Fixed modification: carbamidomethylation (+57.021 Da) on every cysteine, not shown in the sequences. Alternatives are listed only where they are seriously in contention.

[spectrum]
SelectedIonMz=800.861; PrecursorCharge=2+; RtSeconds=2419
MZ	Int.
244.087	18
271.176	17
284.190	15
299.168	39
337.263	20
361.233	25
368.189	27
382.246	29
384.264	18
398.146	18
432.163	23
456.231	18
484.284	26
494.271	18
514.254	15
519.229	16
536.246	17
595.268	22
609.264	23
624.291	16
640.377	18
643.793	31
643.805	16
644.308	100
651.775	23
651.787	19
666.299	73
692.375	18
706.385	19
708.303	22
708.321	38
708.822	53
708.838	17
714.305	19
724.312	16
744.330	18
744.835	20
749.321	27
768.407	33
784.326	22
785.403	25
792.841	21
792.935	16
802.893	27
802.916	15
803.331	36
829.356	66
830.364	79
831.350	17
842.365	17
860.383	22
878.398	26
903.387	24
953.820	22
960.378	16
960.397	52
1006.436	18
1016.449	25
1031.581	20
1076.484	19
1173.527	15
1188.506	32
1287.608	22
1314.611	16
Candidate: NALNVEMYHEIMH [0.99]
Chemical formula: C69H105N19O21S2 | Theoretical neutral mass: 1599.7174 Da | Bond coverage: 7 of 12 | Observed mass: 1599.707 Da
Labelled peaks: 271.176: a3+, 299.168: b3+, 432.163: internal MYH, 494.271: b5-H2O+, 624.291: b6-NH3+, 651.787: y10++, 666.299: y5+, 708.321: y11++, 708.822: y11++ isotope, 829.356: y6+, 960.397: y7+, 1188.506: y9+, 1314.611: b11+

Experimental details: Digest: trypsin. Note that the instrument was timsTOF Pro.